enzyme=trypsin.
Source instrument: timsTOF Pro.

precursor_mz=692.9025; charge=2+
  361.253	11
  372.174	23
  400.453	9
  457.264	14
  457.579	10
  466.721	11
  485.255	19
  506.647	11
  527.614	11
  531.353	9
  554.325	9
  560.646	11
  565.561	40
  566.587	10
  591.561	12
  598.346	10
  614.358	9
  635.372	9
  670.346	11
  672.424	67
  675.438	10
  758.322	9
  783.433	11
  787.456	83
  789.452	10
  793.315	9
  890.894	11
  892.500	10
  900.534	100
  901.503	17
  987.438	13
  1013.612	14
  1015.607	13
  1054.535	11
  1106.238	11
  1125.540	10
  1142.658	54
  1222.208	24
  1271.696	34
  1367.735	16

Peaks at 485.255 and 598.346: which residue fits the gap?
Gap: 113.091 | Match: leucine or isoleucine (L/I) | Residue mass: 113.084

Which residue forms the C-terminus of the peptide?
That is lysine (K).

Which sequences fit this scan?
#1 LEEILDPLTLTK (99%)

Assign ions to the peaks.
y6 (672.424), y7 +D (787.456), y8 +L (900.534), y9 +I (1013.612), y10 +E (1142.658), y11 +E (1271.696), b3 +LEE (372.174), b4 +I (485.255), b5 +L (598.346), a4 (457.264)

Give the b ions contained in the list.
b3, b4 and b5.